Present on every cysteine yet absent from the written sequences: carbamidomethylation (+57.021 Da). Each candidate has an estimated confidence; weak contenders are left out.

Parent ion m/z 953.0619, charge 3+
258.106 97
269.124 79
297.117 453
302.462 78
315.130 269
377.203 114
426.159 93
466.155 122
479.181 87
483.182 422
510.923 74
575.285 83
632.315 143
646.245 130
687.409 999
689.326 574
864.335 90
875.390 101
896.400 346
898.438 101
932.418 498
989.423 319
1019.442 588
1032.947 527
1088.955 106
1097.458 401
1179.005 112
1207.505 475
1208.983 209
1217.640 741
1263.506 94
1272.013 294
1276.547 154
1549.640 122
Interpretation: EGQEGYESGEGGKTGDEQSGGEGGGSQQR (0.99)
PTMs: none | Theoretical neutral mass: 2856.1666 Da | Matched intensity: 70% | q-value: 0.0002 | Measured neutral mass: 2856.164 Da
Interpreted peaks: internal-QE at 258.106, b3-H2O at 297.117, b3 at 315.130, b4-H2O at 426.159, b5-H2O at 483.182, y5 at 575.285, y6 at 632.315, b6-H2O at 646.245, y7 at 689.326, y9 at 875.390, y19^2 at 896.400, y10 at 932.418, y21^2 at 989.423, y11 at 1019.442, y22^2 at 1032.947, y23-NH3^2 at 1088.955, y23^2 at 1097.458, y24^2 at 1179.005, y25^2 at 1207.505, y26-NH3^2 at 1263.506, y26^2 at 1272.013, y13 at 1276.547, y16 at 1549.640

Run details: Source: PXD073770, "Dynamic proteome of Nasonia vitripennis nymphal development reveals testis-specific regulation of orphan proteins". The origin of the sample is Nasonia vitripennis. The sample was digested using trypsin. What were the spectra measured on? Q Exactive HF.